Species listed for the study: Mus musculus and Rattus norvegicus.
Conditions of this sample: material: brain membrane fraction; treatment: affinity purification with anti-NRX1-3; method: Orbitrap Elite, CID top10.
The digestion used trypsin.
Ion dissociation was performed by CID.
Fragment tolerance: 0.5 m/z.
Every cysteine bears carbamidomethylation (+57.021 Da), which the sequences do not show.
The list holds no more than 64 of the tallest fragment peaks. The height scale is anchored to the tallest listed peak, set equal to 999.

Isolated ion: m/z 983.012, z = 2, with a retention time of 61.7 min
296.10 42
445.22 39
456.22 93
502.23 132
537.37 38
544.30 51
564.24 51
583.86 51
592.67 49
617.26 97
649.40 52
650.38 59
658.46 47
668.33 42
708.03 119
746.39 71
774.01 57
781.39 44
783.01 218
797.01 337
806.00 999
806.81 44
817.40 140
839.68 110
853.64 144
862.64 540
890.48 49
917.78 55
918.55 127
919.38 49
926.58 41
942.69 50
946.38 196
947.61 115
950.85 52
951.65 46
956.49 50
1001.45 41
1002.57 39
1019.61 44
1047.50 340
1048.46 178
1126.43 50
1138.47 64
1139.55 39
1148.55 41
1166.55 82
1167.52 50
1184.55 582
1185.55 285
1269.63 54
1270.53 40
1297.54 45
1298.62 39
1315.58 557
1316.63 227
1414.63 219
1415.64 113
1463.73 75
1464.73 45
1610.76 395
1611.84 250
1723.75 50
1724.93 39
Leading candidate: IQLPVVMHTEAEDVS[Formyl]LR
ID confidence: 85%
Mods: formylation on S15 | Chemical formula: C85H141N23O28S | Calculated mass: 1964.0037 Da | Matched intensity: 83% | Backbone bonds with an ion: 13 of 16 | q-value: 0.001 | Observed mass: 1964.009 Da
Peaks accounted for: y4 at 502.23; y10-H2O^2+ at 583.86; y10^2+ at 592.67; y5 at 617.26; y11-H2O^2+ at 649.40; b6 at 650.38; y11^2+ at 658.46; y12^2+ at 708.03; y6 at 746.39; b7 at 781.39; y14-H2O^2+ at 797.01; y14^2+ at 806.00; y7 at 817.40; b15^2+ at 839.68; y15-H2O^2+ at 853.64; y15^2+ at 862.64; a8 at 890.48; b8 at 918.55; b8 M+1 at 919.38; y16^2+ at 926.58; y8 at 946.38; b9-H2O at 1001.45; b9 at 1019.61; y9 at 1047.50; y9 M+1 at 1048.46; b10 at 1148.55; y10-H2O at 1166.55; y10 at 1184.55; y10 M+1 at 1185.55; y11-H2O at 1297.54; y11 at 1315.58; y11 M+1 at 1316.63; y12 at 1414.63; y12 M+1 at 1415.64; b13 at 1463.73; b13 M+1 at 1464.73; y14 at 1610.76; y14 M+1 at 1611.84; y15 at 1723.75; y15 M+1 at 1724.93